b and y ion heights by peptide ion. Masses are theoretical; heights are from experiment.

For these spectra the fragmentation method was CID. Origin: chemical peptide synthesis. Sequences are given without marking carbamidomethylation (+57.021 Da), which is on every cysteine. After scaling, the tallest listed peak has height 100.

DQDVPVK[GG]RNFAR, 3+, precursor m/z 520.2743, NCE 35
244.093:8 "b2"
332.188:1 "y5^2+"
359.120:11 "b3"
453.257:1 "y6^2+"
458.188:6 "b4"
502.791:2 "y7^2+"
551.317:82 "y8^2+"
600.852:26 "y9^2+"
658.365:100 "y10^2+"

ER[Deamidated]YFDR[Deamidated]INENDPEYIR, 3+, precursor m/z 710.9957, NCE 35
226.137:5 "y3^2+"
287.135:2 "b2"
288.203:15 "y2"
339.184:41 "y5^2+"
396.698:3 "y6^2+"
435.193:4 "b6^2+"
450.198:6 "b3"
451.266:16 "y3"
453.719:3 "y7^2+"
491.735:6 "b7^2+"
518.241:9 "y8^2+"
548.757:9 "b8^2+"
575.262:48 "y9^2+"
580.309:13 "y4"
597.267:7 "b4"
613.278:22 "b9^2+"
631.804:24 "y10^2+"
670.299:17 "b10^2+"
677.362:100 "y5"
727.813:7 "b11^2+"
767.860:22 "y12^2+"
776.339:3 "b12^2+"
792.389:35 "y6"
840.860:3 "b13^2+"
841.394:22 "y13^2+"
869.379:19 "b6"
906.432:37 "y7"
922.392:38 "b14^2+"
978.934:15 "b15^2+"
982.463:23 "b7"
1001.469:8 "y15^2+"
1035.474:14 "y8"
1096.506:5 "b8"
1149.517:20 "y9"
1225.548:3 "b9"
1262.601:1 "y10"
1419.686:3 "y11"
1454.618:5 "b11"

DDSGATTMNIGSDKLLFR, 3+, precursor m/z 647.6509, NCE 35
231.061:8 "b2"
318.093:4 "b3"
338.729:2 "y5^2+"
375.115:2 "b4"
435.271:2 "y3"
439.758:4 "y7^2+"
446.152:11 "b5"
468.269:3 "y8^2+"
524.811:2 "y9^2+"
547.199:4 "b6"
548.355:2 "y4"
581.833:6 "y10^2+"
676.450:2 "y5"
697.877:35 "y12^2+"
748.401:100 "y13^2+"
783.919:27 "y14^2+"
812.430:53 "y15^2+"
855.946:69 "y16^2+"
878.509:1 "y7"
935.531:2 "y8"

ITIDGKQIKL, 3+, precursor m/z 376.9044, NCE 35
187.144:10 "y3^2+"
215.139:14 "b2"
343.732:45 "y6^2+"
401.245:5 "y7^2+"
443.250:9 "b4"
457.787:64 "y8^2+"
499.306:7 "b9^2+"
501.340:2 "y4"
508.311:100 "y9^2+"
801.483:1 "y7"

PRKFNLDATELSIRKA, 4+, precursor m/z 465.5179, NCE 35
187.629:2 "y3^2+"
218.150:2 "y2"
244.171:4 "y4^2+"
254.161:3 "b2"
265.166:2 "b4^2+"
287.687:17 "y5^2+"
291.164:2 "b7^3+"
322.187:2 "b5^2+"
344.229:62 "y6^2+"
348.526:2 "b9^3+"
374.251:10 "y3"
378.729:11 "b6^2+"
382.256:4 "b3"
391.540:2 "b10^3+"
406.235:2 "y11^3+"
408.751:9 "y7^2+"
429.235:3 "b11^3+"
436.243:19 "b7^2+"
444.249:10 "y12^3+"
458.245:8 "b12^3+"
459.274:7 "y8^2+"
471.761:8 "b8^2+"
487.335:23 "y4"
493.272:4 "y13^3+"
494.793:15 "y9^2+"
495.940:13 "b13^3+"
522.285:21 "b9^2+"
529.325:5 "b4"
535.970:5 "y14^3+"
547.974:10 "b14^3+"
552.306:41 "y10^2+"
574.367:65 "y5"
586.807:100 "b10^2+"
588.004:84 "y15^3+"
590.672:34 "b15^3+"
608.848:15 "y11^2+"
643.367:27 "b5"
665.870:2 "y12^2+"
686.865:4 "b12^2+"
687.451:18 "y6"
739.404:1 "y13^2+"
756.452:2 "b6"
816.494:2 "y7"
871.478:2 "b7"
942.516:1 "b8"

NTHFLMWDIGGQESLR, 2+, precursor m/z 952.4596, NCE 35
353.157:7 "b3"
375.235:5 "y3"
487.749:1 "y9^2+"
500.225:20 "b4"
504.278:7 "y4"
613.309:28 "b5"
632.336:3 "y5"
689.358:22 "y6"
700.824:7 "b12^2+"
744.350:33 "b6"
746.379:70 "y7"
765.346:2 "b13^2+"
776.385:2 "y13^2+"
844.914:100 "y14^2+"
859.463:59 "y8"
865.404:1 "b15^2+"
895.438:10 "y15^2+"
930.429:37 "b7"
974.490:55 "y9"
1045.456:34 "b8"
1158.540:36 "b9"
1160.569:76 "y10"
1215.562:13 "b10"
1272.583:4 "b11"
1291.610:61 "y11"
1400.642:6 "b12"
1404.694:50 "y12"
1529.684:6 "b13"
1551.762:29 "y13"
1616.716:2 "b14"
1729.800:6 "b15"

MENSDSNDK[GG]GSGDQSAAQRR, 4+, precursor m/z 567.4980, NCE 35
261.090:9 "b2"
375.133:1 "b3"
408.725:14 "y7^2+"
459.279:10 "y3"
494.750:4 "y9^2+"
497.242:9 "y13^3+"
530.316:2 "y4"
535.256:4 "y14^3+"
538.266:5 "y10^2+"
577.192:3 "b5"
596.730:2 "b10^2+"
602.609:7 "y16^3+"
631.620:21 "y17^3+"
664.224:30 "b6"
669.634:100 "y18^3+"
687.845:4 "y12^2+"
688.385:4 "y6"
712.648:33 "y19^3+"
726.271:1 "b13^2+"
745.359:3 "y13^2+"
802.380:1 "y14^2+"
845.896:2 "y15^2+"
893.294:1 "b8"
903.410:3 "y16^2+"
946.926:1 "y17^2+"

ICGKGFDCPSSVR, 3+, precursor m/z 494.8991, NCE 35
273.156:16 "y5^2+"
274.122:11 "b2"
353.171:5 "y6^2+"
361.219:3 "y3"
389.681:8 "b7^2+"
448.251:8 "y4"
459.238:2 "b4"
469.697:23 "b8^2+"
545.304:45 "y5"
561.739:2 "b10^2+"
576.777:2 "y10^2+"
605.288:100 "y11^2+"
663.328:2 "b6"
685.303:80 "y12^2+"
705.335:7 "y6"
778.355:4 "b7"
820.362:1 "y7"
938.386:5 "b8"
1024.452:1 "y9"